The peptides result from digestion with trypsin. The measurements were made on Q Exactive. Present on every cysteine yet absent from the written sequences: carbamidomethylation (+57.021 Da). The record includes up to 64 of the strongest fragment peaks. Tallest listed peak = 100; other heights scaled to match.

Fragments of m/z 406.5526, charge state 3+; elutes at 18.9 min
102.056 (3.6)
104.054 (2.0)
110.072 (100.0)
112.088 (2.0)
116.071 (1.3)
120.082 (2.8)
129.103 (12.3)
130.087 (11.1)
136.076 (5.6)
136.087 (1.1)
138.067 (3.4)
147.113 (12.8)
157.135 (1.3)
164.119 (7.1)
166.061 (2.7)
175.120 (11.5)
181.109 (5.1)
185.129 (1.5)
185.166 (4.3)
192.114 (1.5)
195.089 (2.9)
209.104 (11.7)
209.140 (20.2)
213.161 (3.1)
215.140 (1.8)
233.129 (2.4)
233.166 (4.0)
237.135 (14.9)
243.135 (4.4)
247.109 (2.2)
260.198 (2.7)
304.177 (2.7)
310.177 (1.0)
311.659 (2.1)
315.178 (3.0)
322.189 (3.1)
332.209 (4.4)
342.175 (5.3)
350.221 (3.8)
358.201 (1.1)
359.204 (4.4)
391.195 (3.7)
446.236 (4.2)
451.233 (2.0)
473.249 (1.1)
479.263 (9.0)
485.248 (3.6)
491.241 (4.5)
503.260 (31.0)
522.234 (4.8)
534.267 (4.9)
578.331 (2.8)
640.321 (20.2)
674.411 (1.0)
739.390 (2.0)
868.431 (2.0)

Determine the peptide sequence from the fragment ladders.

Precursor at m/z 406.5526 and 3+, hence neutral mass 1216.636 Da.

y ions: C-terminus first, starting mass water plus a proton (19.018):
y1 175.120: +156.102 = R
y3 359.204: +184.084 = a gap that may be P + S (this step gives no order)
y4 446.236: +87.032 = S
y5 503.260: +57.024 = G
y6 640.321: +137.061 = H
y7 739.390: +99.069 = V
y8 868.431: +129.041 = E
The last y ion falls 349.21 short of MH+, which corresponds to a gap that this step does not resolve

b fragments, read from the N-terminus, starting with one proton (1.007):
b2 237.135: +236.128 = a gap that may be H + V (this step gives no order)
b3 350.221: +113.086 = L/I
b4 479.263: +129.042 = E
b5 578.331: +99.068 = V

These steps get as far as [236.128]LEVHGS[184.084]R, leaving the gaps open. Any L could be I.

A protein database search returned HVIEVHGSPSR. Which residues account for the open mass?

The gap of 236.128 is HV, calculated 236.127.
The gap of 184.084 is PS, calculated 184.085.
Total: 1216.631 Da calculated, 1216.636 Da from the precursor.

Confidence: 0.99
Peaks accounted for: 175.12 (y1); 359.20 (y3); 446.24 (y4); 503.26 (y5); 640.32 (y6); 739.39 (y7); 868.43 (y8); 237.14 (b2); 350.22 (b3); 479.26 (b4); 578.33 (b5); 358.20 (b6^2); 342.18 (y3-17); 485.25 (y5-18); 311.66 (y6-18^2); 332.21 (b3-18); 209.14 (a2); 185.17 (int. VI-28); 195.09 (int. HG); 213.16 (int. VI); 215.14 (int. IE-28); 243.14 (int. IE); 102.06 (imm. E); 110.07 (imm. H); 112.09 (imm. R-17)